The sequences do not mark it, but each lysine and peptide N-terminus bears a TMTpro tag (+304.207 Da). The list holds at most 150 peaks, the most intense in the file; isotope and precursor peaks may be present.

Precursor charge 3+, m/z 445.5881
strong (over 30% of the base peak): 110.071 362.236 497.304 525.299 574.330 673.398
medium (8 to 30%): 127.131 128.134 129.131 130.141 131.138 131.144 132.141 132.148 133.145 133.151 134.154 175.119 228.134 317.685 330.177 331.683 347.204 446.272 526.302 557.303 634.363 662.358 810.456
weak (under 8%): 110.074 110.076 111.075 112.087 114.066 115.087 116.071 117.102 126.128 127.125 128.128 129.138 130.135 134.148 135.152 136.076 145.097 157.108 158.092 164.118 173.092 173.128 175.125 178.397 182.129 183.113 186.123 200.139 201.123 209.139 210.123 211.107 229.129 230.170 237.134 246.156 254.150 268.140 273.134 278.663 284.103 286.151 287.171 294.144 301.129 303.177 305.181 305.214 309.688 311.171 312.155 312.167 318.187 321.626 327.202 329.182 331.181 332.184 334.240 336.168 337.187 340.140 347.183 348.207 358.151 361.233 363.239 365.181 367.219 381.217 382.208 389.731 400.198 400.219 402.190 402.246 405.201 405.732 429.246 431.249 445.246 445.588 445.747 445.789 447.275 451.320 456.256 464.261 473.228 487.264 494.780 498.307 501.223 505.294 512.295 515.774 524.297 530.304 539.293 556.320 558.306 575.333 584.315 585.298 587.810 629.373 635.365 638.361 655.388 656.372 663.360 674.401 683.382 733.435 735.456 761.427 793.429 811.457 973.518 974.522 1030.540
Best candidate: GYHVQVTAR
Estimated confidence: very high
Calculated mass: 1333.7427 Da
Precursor mass error: -0.2 ppm
Bonds covered: 7 of 8
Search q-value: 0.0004
Organism: Saccharomyces cerevisiae
Precursor neutral mass: 1333.742 Da
Order not shown by the fragments: Q5-V6
Assignments: 525.299 -> b2; 110.071 -> imm H; 574.330 -> y5; 673.398 -> y6; 497.304 -> a2; 362.236 -> b1; 331.683 -> b3^2; 175.119 -> y1; 662.358 -> b3; 557.303 -> y5-17; 347.204 -> y3; 228.134 -> internal VQ; 634.363 -> a3; 810.456 -> y7; 130.141 -> reporter ion; 133.145 -> reporter ion; 132.148 -> reporter ion; 129.131 -> reporter ion; 330.177 -> y3-17; 132.141 -> reporter ion; 133.151 -> reporter ion; 134.154 -> reporter ion; 128.134 -> reporter ion; 526.302 -> b2 isotope; 131.138 -> reporter ion; 127.131 -> reporter ion; 131.144 -> reporter ion; 556.320 -> y5-18; 127.125 -> reporter ion; 135.152 -> reporter ion; 130.135 -> reporter ion; 134.148 -> reporter ion; 158.092 -> y1-17; 129.138 -> reporter ion; 229.129 -> y2-17; 128.128 -> reporter ion; 674.401 -> y6 isotope; 126.128 -> reporter ion; 136.076 -> imm Y; 209.139 -> internal HV-28; 575.333 -> y5 isotope; 405.732 -> y7^2; 246.156 -> y2; 183.113 -> internal VT-18; 200.139 -> internal VQ-28; 237.134 -> internal HV; 332.184 -> b3^2 isotope; 305.214 -> tag ion; 173.092 -> internal TA; 498.307 -> a2 isotope; 973.518 -> y8; 278.663 -> y5-18^2; 145.097 -> internal TA-28; 311.171 -> internal QVT-18; 811.457 -> y7 isotope; 111.075 -> imm H isotope; 329.182 -> internal QVT; 381.217 -> b4^2; 656.372 -> y6-17; 663.360 -> b3 isotope; 301.129 -> internal YH; 558.306 -> y5-17 isotope; 445.588 -> precursor^3; 429.246 -> y4-17; 327.202 -> internal VQV; 761.427 -> b4; 112.087 -> imm R-17; 273.134 -> internal YH-28; 201.123 -> internal VT; 400.219 -> internal QVTA; 363.239 -> b1 isotope; 334.240 -> a1; 400.198 -> internal YHV; 793.429 -> y7-17; 487.264 -> y8^2; 733.435 -> a4; 157.108 -> y1-18; 173.128 -> internal VT-28; 348.207 -> y3 isotope; 331.181 -> y3-17 isotope; 655.388 -> y6-18; 635.365 -> a3 isotope; 974.522 -> y8 isotope; 494.780 -> b6^2; 464.261 -> internal HVQV

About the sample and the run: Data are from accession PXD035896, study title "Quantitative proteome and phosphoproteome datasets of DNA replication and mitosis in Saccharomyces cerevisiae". Species: Saccharomyces cerevisiae. Conditions of this sample: strain: W303; material: cells; genotype: wild type; medium: YEPD (yeast extract, peptone, glucose); method: TMT isobaric labelling. Protease: trypsin. Which fragmentation method? HCD.